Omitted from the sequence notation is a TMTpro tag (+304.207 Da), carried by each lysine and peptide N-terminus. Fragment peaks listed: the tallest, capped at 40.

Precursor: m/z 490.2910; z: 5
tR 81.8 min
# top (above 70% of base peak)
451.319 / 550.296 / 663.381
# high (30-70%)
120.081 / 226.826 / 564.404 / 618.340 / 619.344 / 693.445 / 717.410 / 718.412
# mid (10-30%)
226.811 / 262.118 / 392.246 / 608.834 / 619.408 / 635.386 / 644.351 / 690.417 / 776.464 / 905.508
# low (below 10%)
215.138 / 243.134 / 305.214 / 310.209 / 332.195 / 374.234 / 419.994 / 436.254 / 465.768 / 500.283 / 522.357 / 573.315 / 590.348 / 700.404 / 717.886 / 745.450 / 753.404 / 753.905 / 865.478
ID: SGRDPISQAAFALPLPAK, high, 99%
Modified residues: only the fixed ones; Molecular formula: C99[13C]14H185N25[15N]4O30; Precursor error: -0.3 ppm; Cleavages seen: 10 of 17; Residues the ladder does not order: G2-I6, S7-Q8, L13-L15
Ions assigned: 451.32 is y1 +K; 522.36 is y2 +A; 619.41 is y3 +P; 310.21 is y3^2; 392.25 is b1 +S; 465.77 is b6^2; 573.32 is b8^2 +SQ; 608.83 is b9^2 +A; 644.35 is b10^2 +A; 717.89 is b11^2 +F; 753.40 is b12^2 +A; 500.28 is b7-H2O^2; 332.20 is internal FAL; 120.08 is F immonium; 305.21 is tag ion; 753.91 is b12^2 iso1
Probable co-eluting peptide: MNLLEIK (3+, m/z 490.31): 550.30 is b2; 564.40 is y2; 663.38 is b3; 693.45 is y3; 776.46 is b4; 905.51 is b5

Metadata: The enzyme used for digestion was trypsin. Instrument | Orbitrap Fusion Lumos.